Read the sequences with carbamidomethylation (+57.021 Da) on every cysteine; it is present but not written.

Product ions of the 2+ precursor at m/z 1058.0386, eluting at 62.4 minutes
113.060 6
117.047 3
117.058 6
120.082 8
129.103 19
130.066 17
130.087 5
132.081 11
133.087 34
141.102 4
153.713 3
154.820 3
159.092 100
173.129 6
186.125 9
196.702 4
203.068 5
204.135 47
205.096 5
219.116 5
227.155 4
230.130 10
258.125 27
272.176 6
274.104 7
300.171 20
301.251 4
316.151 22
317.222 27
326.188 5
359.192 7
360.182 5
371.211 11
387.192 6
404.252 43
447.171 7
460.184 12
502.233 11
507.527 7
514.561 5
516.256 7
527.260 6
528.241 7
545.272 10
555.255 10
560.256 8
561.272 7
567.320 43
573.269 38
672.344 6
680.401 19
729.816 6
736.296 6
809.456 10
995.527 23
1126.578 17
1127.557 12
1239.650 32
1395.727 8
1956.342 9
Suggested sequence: SDIWAFGVLMWEIYSLGK
P(correct): 0.99
PTMs: none
Elemental formula: C102H147N21O26S
Precursor error: +3.8 ppm
Share of listed intensity explained: 71%
Bond coverage: 13 of 17
Protein: Tyrosine-protein kinase BTK (BTK, Q06187)
Position in protein: 578-595
Measured neutral mass: 2114.063 Da
Residues whose order the peaks leave open: S1-D2, G7-V8, W11-E12, G17-K18
Ions assigned:
204.135	y2
317.222	y3
404.252	y4
567.320	y5
680.401	y6
995.527	y8
1126.578	y9
1239.650	y10
1395.727	y12
203.068	b2
316.151	b3
502.233	b4
573.269	b5
129.103	y1-H2O
130.087	y1-NH3
186.125	y2-H2O
555.255	b5-H2O
545.272	a5
219.116	int. AF
230.130	int. WA-CO
258.125	int. WA
272.176	int. IW-CO
300.171	int. IW
371.211	int. IWA
447.171	int. MWE
560.256	int. LMWE
120.082	immonium F
159.092	immonium W

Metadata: The biological source of the sample is Homo sapiens. The protease used was trypsin. The fragmentation method was HCD.